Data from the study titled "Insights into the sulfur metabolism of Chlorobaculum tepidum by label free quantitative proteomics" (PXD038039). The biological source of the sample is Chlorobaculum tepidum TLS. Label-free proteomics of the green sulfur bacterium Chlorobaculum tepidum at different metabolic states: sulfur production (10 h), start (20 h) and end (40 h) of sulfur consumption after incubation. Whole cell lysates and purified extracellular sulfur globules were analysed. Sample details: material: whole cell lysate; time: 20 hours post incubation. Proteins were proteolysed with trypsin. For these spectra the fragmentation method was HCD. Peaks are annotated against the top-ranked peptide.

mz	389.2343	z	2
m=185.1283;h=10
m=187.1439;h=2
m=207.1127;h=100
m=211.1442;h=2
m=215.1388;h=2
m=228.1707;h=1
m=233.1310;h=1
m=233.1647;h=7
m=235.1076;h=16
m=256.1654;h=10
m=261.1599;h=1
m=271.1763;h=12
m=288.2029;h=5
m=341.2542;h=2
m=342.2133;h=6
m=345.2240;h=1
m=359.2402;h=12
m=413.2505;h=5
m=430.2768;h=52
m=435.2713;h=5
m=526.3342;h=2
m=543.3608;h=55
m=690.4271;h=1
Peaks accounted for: 288.2029 (y2 +IR); 359.2402 (y3 +A); 430.2768 (y4 +A); 543.3608 (y5 +I); 690.4271 (y6 +F); 235.1076 (b2 +SF); 271.1763 (y2-NH3); 342.2133 (y3-NH3); 413.2505 (y4-NH3); 526.3342 (y5-NH3); 207.1127 (a2); 185.1283 (internal-IA); 233.1647 (internal-FI-CO); 256.1654 (internal-IAA); 261.1599 (internal-FI)
Matches: {"SFIAAIR": "99%"}
Molecular formula: C36H60N10O9
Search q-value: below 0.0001
Observed mass: 776.454 Da
Residues whose order the peaks leave open: I6-R7